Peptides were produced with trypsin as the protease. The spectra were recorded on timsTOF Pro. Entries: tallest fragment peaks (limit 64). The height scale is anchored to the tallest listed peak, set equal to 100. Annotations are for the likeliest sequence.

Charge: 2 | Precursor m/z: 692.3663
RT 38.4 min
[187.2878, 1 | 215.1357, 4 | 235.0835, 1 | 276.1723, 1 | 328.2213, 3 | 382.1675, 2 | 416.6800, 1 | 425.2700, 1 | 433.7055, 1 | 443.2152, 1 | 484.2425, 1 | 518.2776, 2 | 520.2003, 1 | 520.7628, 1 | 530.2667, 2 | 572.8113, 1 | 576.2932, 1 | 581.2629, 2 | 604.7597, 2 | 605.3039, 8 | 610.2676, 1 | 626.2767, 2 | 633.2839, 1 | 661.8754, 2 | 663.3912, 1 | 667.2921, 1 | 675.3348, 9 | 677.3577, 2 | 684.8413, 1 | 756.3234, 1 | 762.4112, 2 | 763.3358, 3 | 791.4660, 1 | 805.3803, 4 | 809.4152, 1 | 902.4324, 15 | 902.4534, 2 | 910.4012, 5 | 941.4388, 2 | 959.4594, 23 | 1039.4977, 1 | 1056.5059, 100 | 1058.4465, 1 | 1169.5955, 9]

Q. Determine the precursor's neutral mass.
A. Mass (neutral) 1382.718 Da, computed as (m/z − 1.00728) × 2.

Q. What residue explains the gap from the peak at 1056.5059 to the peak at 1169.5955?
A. The peaks are 113.0896 apart, matching leucine or isoleucine (L/I) with residue mass 113.0841.

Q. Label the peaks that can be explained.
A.
518.2776	y(4)
605.3039	y(5)
805.3803	y(7)
902.4324	y(8)
959.4594	y(9)
1056.5059	y(10)
1169.5955	y(11)
215.1357	b(2)
328.2213	b(3)
425.2700	b(4)
443.2152	y(8)-NH3++
941.4388	y(9)-H2O
1039.4977	y(10)-NH3
576.2932	y(11)-H2O++

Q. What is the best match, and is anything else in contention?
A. TLLPGPEASSHFK
Posterior probability: 99%

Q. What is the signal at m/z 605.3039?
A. The m/z 605.3039 peak is y(5), meaning the last 5 residues (SSHFK), charge 1+.

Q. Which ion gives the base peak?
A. The m/z 1056.5059 peak is y(10), meaning the last 10 residues (PGPEASSHFK), charge 1+.

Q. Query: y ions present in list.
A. y4, y5, y7, y8, y9, y10 and y11.